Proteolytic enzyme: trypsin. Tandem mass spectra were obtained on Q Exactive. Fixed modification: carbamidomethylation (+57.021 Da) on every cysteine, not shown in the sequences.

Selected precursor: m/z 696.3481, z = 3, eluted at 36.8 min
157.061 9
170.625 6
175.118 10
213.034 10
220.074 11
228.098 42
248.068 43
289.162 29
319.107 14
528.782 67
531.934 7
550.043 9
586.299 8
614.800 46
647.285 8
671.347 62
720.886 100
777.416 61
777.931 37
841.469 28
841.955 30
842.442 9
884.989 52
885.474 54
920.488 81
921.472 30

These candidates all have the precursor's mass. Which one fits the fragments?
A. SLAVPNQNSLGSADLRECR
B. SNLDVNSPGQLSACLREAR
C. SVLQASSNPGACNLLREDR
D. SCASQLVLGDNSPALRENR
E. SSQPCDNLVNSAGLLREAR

Choice D, SCASQLVLGDNSPALRENR. b and y ions matched: 1 for A, 1 for B, 1 for C, 13 for D and 1 for E.

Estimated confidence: confident
Peak assignments:
- y1, 175.118
- y2, 289.162
- y9++, 528.782
- y10++, 586.299
- y11++, 614.800
- y12++, 671.347
- y13++, 720.886
- y14++, 777.416
- y15++, 841.469
- y17++, 920.488
- b2, 248.068
- b3, 319.107
- b6, 647.285
- a2, 220.074